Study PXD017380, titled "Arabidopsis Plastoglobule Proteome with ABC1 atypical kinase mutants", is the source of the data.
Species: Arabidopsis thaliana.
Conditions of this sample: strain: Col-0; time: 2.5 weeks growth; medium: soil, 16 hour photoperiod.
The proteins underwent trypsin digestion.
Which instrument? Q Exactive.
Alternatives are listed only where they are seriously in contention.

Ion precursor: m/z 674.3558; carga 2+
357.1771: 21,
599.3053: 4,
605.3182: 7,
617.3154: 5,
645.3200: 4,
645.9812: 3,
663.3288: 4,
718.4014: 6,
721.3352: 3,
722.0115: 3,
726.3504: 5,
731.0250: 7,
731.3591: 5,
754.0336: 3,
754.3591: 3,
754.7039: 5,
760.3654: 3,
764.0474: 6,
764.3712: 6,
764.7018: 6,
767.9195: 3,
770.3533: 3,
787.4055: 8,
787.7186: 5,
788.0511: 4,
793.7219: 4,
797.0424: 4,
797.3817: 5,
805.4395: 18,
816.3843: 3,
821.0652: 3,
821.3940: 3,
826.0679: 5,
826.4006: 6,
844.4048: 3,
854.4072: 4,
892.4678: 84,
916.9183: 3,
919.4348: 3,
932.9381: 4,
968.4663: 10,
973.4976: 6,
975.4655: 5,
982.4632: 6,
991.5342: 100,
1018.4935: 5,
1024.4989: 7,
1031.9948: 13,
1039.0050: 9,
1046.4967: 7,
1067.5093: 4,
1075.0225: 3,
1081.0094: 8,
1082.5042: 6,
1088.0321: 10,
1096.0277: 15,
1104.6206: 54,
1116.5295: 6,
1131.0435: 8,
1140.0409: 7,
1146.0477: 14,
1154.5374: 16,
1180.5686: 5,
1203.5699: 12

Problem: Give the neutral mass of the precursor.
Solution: 1346.697 Da, calculated as (m/z − 1.00728) × 2.

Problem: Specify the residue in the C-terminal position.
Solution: Lysine (K)

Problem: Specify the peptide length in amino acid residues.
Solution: 12 residues.

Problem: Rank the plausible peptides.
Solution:
1. DQIVSSLTEVEK (99%)

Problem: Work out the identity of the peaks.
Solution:
mz,ion
357.1771,b3
605.3182,y5
718.4014,y6
805.4395,y7
892.4678,y8
973.4976,b9
991.5342,y9
1104.6206,y10